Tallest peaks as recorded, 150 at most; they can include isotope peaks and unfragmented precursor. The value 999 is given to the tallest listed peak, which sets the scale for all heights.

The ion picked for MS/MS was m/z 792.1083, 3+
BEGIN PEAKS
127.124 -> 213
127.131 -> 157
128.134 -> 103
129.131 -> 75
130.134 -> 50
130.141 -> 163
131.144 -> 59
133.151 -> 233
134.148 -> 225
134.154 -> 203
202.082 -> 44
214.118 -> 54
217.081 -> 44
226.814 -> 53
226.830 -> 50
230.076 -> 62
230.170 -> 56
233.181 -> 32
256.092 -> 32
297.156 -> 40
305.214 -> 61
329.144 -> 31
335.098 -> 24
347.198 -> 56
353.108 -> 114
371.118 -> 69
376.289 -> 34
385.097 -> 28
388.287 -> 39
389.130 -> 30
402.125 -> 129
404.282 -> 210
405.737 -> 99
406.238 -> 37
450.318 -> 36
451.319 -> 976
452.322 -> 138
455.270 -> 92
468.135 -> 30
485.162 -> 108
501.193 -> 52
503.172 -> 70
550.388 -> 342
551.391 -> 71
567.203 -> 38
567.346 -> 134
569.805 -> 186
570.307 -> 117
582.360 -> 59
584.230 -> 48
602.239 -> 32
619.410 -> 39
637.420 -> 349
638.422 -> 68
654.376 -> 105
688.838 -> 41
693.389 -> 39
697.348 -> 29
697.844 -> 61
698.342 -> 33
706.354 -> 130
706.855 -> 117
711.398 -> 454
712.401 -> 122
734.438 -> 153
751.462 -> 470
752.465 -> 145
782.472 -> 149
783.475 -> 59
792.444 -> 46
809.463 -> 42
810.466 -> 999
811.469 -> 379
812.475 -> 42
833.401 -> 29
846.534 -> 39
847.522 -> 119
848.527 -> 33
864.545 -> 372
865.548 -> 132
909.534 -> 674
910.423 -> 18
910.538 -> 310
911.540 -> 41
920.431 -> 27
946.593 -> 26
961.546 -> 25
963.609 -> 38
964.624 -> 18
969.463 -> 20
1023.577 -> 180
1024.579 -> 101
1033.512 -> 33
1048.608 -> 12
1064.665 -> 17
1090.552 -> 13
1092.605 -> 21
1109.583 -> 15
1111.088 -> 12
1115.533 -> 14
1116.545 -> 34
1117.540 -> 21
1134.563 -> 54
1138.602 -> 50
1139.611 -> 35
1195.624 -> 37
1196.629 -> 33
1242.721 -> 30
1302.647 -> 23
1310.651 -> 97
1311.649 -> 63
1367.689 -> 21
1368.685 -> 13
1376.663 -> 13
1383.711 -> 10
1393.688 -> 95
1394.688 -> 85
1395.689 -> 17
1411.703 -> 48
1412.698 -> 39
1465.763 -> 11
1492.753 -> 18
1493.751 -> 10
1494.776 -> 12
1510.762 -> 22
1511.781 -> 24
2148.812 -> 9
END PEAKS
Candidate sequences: {"[+304.2071]-VYSGVVNS[+27.9949]GDTVLNSVK[+304.2071]": "90%"}
Formula: C92[13C]14H174N22[15N]4O34 | Mass error: -0.3 ppm | Share of listed intensity explained: 79% | Cleavages seen: 16 of 16 | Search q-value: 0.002 | Precursor neutral mass: 2373.303 Da
Interpreted peaks: tag reporter = 127.124, tag reporter = 127.131, tag reporter = 128.134, tag reporter = 129.131, tag reporter = 130.134, tag reporter = 130.141, tag reporter = 131.144, tag reporter = 133.151, tag reporter = 134.148, tag reporter = 134.154, internal NS = 202.082, internal VN = 214.118, internal DT = 217.081, internal NS[+27.9949] = 230.076, cleaved tag = 305.214, internal VNS[+27.9949] = 329.144, a1+ = 376.289, internal S[+27.9949]GDT = 389.130, internal NS[+27.9949]GD = 402.125, b1+ = 404.282, y1+ = 451.319, y1+ isotope = 452.322, y2+ = 550.388, y2+ isotope = 551.391, b2+ = 567.346, y3-H2O+ = 619.410, y3+ = 637.420, y3+ isotope = 638.422, b3+ = 654.376, b4-H2O+ = 693.389, b4+ = 711.398, b4+ isotope = 712.401, y4-NH3+ = 734.438, y4+ = 751.462, y4+ isotope = 752.465, a5+ = 782.472, a5+ isotope = 783.475, b5+ = 810.466, b5+ isotope = 811.469, b5+ 2nd isotope = 812.475, y5-H2O+ = 846.534, y5-NH3+ = 847.522, y5-NH3+ isotope = 848.527, y5+ = 864.545, y5+ isotope = 865.548, b6+ = 909.534, b6+ isotope = 910.538, b6+ 2nd isotope = 911.540, y6-NH3+ = 946.593, y6+ = 963.609, b7+ = 1023.577, b7+ isotope = 1024.579, y7+ = 1064.665, b8+ = 1138.602, b8+ isotope = 1139.611, b9+ = 1195.624, b9+ isotope = 1196.629, b10+ = 1310.651, b10+ isotope = 1311.649, a11+ = 1383.711, b11-H2O+ = 1393.688, b11-H2O+ isotope = 1394.688, b11-H2O+ 2nd isotope = 1395.689, b11+ = 1411.703, b11+ isotope = 1412.698, b12-H2O+ = 1492.753, b12-H2O+ isotope = 1493.751, b12+ = 1510.762

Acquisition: The proteins were cleaved with trypsin. Data were collected on Orbitrap Fusion Lumos.